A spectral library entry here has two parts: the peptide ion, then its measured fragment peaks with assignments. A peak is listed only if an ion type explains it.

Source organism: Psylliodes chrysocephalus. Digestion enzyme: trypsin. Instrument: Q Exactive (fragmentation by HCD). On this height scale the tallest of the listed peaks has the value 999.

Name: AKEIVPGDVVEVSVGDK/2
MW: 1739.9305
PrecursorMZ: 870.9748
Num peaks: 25
129.102 173 y_1-H2O
147.112 34 y_1
200.139 159 b_2
243.133 54 internal EI
311.171 54 b_3-H2O
319.159 33 y_3
329.182 128 b_3
342.203 66 internal EIV
414.269 44 a_4
442.266 150 b_4
470.300 71 internal KEIV
505.260 79 y_5
513.339 159 a_5
523.322 34 b_5-H2O
541.335 340 b_5
597.291 53 internal PGDVVE
600.802 35 y_12++
604.330 56 y_6
733.364 41 y_7
931.502 35 y_9
1103.545 42 y_11
1200.610 999 y_12
1299.680 139 y_13
1412.773 49 y_14
1541.811 52 y_15
How sure: 99%

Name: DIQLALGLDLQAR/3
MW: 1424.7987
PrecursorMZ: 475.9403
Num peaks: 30
101.071 126 immonium Q
143.118 186 internal LG-CO
157.133 128 internal LA-CO
171.113 151 internal LG
175.119 203 y_1
185.128 114 internal LA
201.123 999 a_2
214.154 76 internal IQ-CO
229.117 283 b_2
242.150 189 internal IQ
244.153 82 y_4++
246.157 215 y_2
286.140 93 internal GLD
313.186 114 internal QLA
357.177 465 b_3
374.214 517 y_3
399.221 27 internal LGLD
426.269 39 internal IQLA
470.264 431 b_4
487.298 445 y_4
541.299 191 b_5
585.294 31 y_5-NH3
590.344 122 y_11-H2O++
602.326 955 y_5
693.394 29 b_7-H2O
711.402 127 b_7
715.408 92 y_6
754.417 28 y_7-H2O
772.430 433 y_7
885.510 93 y_8
How sure: 99%

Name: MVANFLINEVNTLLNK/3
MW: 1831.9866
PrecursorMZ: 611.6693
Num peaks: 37
129.102 363 y_1-H2O
130.086 169 y_1-NH3
147.113 260 y_1
186.088 196 internal AN
203.121 859 a_2
216.098 305 internal NT
226.082 191 internal NE-H2O
228.134 300 internal IN
231.117 350 b_2
244.093 384 internal NE
244.129 75 y_2-NH3
261.156 699 y_2
311.169 119 internal NTL-H2O
329.182 201 internal NTL
333.156 390 internal ANF
343.161 143 internal NEV
374.239 418 y_3
375.202 157 internal NFL
416.197 140 b_4
432.225 60 internal VANF
442.265 75 internal NTLL
446.240 157 internal ANFL
487.325 219 y_4
535.267 86 a_5
546.236 145 b_5-NH3
563.263 494 b_5
588.377 282 y_5
648.354 72 a_6
659.320 277 b_6-NH3
676.348 348 b_6
685.388 145 y_6-NH3
702.416 999 y_6
772.406 75 b_7-NH3
801.488 496 y_7
930.523 199 y_8
1027.541 82 y_9-NH3
1044.568 443 y_9
How sure: 99%